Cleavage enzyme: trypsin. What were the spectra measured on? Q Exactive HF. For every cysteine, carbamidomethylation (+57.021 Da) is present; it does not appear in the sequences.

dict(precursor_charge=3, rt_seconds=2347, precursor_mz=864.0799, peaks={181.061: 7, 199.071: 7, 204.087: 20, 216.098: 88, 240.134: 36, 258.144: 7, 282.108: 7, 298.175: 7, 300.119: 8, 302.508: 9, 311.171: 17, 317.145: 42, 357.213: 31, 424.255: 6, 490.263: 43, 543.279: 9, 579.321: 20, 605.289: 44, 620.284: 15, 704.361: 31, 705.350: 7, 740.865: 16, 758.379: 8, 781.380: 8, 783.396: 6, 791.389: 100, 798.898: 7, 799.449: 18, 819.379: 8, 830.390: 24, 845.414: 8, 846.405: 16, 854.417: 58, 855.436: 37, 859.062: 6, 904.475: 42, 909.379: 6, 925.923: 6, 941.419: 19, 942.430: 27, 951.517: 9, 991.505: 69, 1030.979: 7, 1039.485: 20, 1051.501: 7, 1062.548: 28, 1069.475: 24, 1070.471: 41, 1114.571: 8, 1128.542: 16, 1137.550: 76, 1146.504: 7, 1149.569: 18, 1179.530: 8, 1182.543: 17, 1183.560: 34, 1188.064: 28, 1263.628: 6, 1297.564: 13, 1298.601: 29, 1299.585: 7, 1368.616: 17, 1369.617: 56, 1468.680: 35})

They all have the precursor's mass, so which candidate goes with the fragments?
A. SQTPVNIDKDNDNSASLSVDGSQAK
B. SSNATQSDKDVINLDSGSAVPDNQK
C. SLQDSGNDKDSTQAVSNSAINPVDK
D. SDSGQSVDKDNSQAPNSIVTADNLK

Choice A (SQTPVNIDKDNDNSASLSVDGSQAK).

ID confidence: 0.99
Ion assignments: {"b2-NH3": 199.071, "b2": 216.098, "internal TPV": 298.175, "b3-NH3": 300.119, "internal PVN": 311.171, "b3": 317.145, "internal IDK": 357.213, "internal PVNI": 424.255, "y5": 490.263, "y6": 605.289, "y7": 704.361, "y8": 791.389, "y9": 904.475, "y18++": 925.923, "y10": 991.505, "y20-NH3++": 1030.979, "y20++": 1039.485, "y11": 1062.548, "y22-H2O++": 1128.542, "y22++": 1137.550, "y12": 1149.569, "y23++": 1188.064, "y13": 1263.628}